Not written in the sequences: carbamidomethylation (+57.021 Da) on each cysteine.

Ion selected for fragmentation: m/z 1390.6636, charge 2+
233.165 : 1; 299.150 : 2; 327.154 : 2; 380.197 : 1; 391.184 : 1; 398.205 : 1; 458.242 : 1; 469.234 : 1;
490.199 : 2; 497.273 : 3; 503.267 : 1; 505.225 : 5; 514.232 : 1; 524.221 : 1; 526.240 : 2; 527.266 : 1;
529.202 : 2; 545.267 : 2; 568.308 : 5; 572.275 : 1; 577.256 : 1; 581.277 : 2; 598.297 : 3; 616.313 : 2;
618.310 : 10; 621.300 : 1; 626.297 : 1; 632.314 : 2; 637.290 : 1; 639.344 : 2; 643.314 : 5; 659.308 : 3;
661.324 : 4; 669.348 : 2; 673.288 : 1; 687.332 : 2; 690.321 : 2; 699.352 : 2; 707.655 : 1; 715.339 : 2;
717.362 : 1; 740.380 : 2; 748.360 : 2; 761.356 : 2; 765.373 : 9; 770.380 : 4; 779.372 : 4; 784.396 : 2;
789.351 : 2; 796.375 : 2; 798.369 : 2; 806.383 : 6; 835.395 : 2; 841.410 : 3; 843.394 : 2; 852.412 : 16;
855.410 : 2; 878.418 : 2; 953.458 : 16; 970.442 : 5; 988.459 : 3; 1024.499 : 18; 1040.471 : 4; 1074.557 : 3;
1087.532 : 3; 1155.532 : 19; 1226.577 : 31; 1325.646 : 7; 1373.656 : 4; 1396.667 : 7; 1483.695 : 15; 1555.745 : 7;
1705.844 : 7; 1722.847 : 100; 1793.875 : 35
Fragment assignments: 233.165 is a2, 391.184 is y3, 398.205 is int. PAASA, 497.273 is int. PAASAV, 503.267 is b5, 505.225 is y4, 572.275 is b6-H2O, 618.310 is y5, 643.314 is b7-H2O, 661.324 is b7, 690.321 is y13-NH3^2+, 748.360 is y6-NH3, 765.373 is y6, 806.383 is b8-H2O, 835.395 is y7-NH3, 852.412 is y7, 953.458 is y8, 970.442 is b9-NH3, 1024.499 is y9, 1040.471 is b10-H2O, 1155.532 is b11, 1226.577 is b12, 1325.646 is y12, 1396.667 is y13, 1483.695 is y14, 1705.844 is y17-NH3, 1722.847 is y17, 1793.875 is y18
Likeliest peptide: FLGQGSAYYAPAASAVAMATSFLNDEK - very high, 99%
Modifications: none
Formula: C125H186N30O40S
Calculated mass: 2779.3163 Da
Backbone bonds with an ion: 16 of 26
Protein match: L-lactate dehydrogenase (BN1205_023290, A0A0F7UY31)
Protein positions: 237-263
Species: Toxoplasma gondii
Stretches of unproven order: F1-G5, S6-A7, V16-M18, D25-K27

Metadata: The study covers Homo sapiens and Toxoplasma gondii RH. The sample: strain: RH AP2XII-1 mAID / AP2XI-2 mAID; material: infected human foreskin fibroblast cells; genotype: AP2XII-1 and AP2XI-2 conditional double knockdown (auxin-inducible degron); treatment: indole-3-acetic acid (AP2 depletion); time: 48 h; medium: DMEM with 10% fetal bovine serum. Enzyme: trypsin. The instrument was Q Exactive HF.